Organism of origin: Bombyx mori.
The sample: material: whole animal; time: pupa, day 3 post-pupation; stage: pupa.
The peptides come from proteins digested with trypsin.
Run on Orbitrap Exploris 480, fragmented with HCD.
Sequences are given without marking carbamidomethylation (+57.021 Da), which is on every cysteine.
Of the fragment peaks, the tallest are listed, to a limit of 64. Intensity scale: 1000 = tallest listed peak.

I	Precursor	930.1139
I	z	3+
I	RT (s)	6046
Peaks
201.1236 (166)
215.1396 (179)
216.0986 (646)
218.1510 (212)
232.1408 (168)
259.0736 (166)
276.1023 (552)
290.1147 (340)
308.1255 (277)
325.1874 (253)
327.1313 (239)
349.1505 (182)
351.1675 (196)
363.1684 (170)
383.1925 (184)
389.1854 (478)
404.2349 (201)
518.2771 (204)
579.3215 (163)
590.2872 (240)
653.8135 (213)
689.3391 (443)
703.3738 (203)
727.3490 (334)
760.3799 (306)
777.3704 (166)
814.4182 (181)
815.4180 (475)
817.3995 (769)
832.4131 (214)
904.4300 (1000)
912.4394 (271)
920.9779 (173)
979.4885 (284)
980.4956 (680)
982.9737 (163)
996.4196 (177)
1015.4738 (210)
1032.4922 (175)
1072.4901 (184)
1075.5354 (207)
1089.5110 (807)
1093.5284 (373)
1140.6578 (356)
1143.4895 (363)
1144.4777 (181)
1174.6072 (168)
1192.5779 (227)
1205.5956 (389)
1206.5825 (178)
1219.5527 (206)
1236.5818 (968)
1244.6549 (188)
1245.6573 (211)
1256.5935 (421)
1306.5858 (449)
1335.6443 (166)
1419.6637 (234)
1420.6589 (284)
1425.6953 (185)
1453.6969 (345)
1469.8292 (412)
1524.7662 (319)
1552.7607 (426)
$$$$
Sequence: SGAYGQLFRPDNFVFGQSGAGNNWAK
Posterior probability: 0.99
Mods: none
Molecular formula: C126H178N36O37
Calculated mass: 2787.3154 Da
Share of listed intensity explained: 52%
Backbone bonds with an ion: 17 of 25
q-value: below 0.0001
Order taken from the database: S1-A3, G5-F8, P10-D11, G21-N22, A25-K26
Ion assignments:
ion	m/z
y2-NH3	201.12
b3	216.10
y2	218.15
PDN internal	327.13
YGQ internal	349.15
y3	404.23
y4	518.28
b12 2+	653.81
y6	689.34
b13 2+	727.35
y7	760.38
y8	817.40
y9	904.43
b9	980.50
y18 2+	982.97
y10-NH3	1015.47
y10	1032.49
y11-NH3	1072.49
y11	1089.51
b11	1192.58
y22 2+	1205.60
y12-NH3	1219.55
y12	1236.58
y13	1335.64
a13	1425.70
b13	1453.70
a14	1524.77
b14	1552.76